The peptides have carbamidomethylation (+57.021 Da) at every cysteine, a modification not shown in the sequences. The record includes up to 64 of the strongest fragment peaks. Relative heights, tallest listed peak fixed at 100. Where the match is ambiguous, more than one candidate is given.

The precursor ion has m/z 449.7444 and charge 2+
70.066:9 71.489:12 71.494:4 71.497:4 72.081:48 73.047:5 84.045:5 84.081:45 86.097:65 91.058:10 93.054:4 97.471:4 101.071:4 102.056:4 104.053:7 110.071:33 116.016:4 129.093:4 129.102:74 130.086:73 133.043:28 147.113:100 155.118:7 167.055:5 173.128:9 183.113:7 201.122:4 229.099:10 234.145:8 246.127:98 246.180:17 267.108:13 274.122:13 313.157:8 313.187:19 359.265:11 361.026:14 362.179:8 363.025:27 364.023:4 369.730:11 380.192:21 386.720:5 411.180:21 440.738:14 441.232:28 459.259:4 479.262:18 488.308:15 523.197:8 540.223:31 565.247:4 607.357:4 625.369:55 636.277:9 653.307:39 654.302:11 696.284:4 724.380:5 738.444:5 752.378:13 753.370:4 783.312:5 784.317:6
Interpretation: CLHELVK (prob. 0.99)
Modifications: only the fixed ones
Molecular formula: C39H67N11O11S
Calculated monoisotopic mass: 897.4742 Da
Precursor mass error: +0.0 ppm
Neutral mass: 897.474 Da
Stretches of unproven order: none
Annotation: 147.11 y1, 246.18 y2, 359.27 y3, 488.31 y4, 625.37 y5, 313.19 y5 2+, 738.44 y6, 369.73 y6 2+, 274.12 b2, 411.18 b3, 540.22 b4, 653.31 b5, 752.38 b6, 129.10 y1-H2O, 130.09 y1-NH3, 607.36 y5-H2O, 133.04 a1, 246.13 a2, 724.38 a6, 440.74 p-H2O 2+, 441.23 p-NH3 2+, 267.11 int HE, 362.18 int LHE-H2O, 380.19 int LHE, 479.26 int HELV, 72.08 imm. V, 84.05 imm. E-H2O, 84.08 imm. K-NH3, 86.10 imm. L/I, 102.06 imm. E, 110.07 imm. H, 654.30 b5 isotope, 753.37 b6 isotope

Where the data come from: Taxon: Homo sapiens. Instrument | Q Exactive.